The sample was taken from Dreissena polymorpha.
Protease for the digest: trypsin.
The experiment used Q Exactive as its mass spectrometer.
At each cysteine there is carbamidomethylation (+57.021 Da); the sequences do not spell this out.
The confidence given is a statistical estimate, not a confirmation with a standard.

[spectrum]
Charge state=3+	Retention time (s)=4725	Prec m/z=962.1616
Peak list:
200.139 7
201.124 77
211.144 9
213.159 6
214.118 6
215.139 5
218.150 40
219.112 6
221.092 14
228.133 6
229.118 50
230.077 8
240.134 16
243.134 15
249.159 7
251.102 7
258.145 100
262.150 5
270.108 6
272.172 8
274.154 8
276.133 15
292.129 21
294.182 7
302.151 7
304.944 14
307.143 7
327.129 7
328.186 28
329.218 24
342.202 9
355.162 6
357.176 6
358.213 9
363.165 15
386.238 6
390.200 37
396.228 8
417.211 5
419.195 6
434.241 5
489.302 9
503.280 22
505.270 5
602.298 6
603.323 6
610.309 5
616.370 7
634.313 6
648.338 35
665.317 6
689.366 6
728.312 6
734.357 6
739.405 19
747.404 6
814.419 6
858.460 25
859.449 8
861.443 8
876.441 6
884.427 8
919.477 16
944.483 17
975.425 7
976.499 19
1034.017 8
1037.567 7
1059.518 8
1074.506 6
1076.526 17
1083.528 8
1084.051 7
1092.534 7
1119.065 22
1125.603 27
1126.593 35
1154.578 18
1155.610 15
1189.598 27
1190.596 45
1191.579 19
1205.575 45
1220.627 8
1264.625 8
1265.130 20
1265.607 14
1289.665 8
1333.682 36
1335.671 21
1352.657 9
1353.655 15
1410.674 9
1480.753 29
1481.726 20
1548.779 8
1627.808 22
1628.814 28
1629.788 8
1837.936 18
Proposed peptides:
#1 SLGVGYAAVDNPIFFKENTNMLLGDAK, 99%
Mods: none; Precursor mass error: +5.3 ppm; Matched intensity: 54%; Backbone bonds with an ion: 20 of 26; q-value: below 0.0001; Protein's organism: Dreissena polymorpha; Order not shown by the fragments: S1-L2, G5-Y6, P12-I13, N18-T19, G24-D25, A26-K27
Fragment ions: y(2)-H2O at 200.139, b(2) at 201.124, internal-PI at 211.144, internal-GVG at 214.118, y(2) at 218.150, internal-GY at 221.092, internal-DN at 230.077, b(3)-H2O at 240.134, b(3) at 258.145, internal-GYA at 292.129, internal-DNP at 327.129, internal-AAVD at 357.176, internal-PIF at 358.213, internal-GYAA at 363.165, y(4) at 390.200, b(5)-H2O at 396.228, y(5) at 503.280, y(6) at 616.370, b(7) at 648.338, y(7) at 747.404, y(14)^2+ at 814.419, y(8) at 861.443, y(24)^3+ at 876.441, y(16)^2+ at 919.477, y(9)-H2O at 944.483, y(17)^2+ at 976.499, y(18)^2+ at 1034.017, y(10)-NH3 at 1059.518, y(10) at 1076.526, y(19)^2+ at 1083.528, y(20)^2+ at 1119.065, y(21)^2+ at 1154.578, b(22)^2+ at 1191.579, y(11) at 1205.575, y(23)^2+ at 1264.625, y(23)^2+ 13C at 1265.130, y(12) at 1333.682, y(13) at 1480.753, y(14) at 1627.808, y(14) 13C at 1628.814, y(16) at 1837.936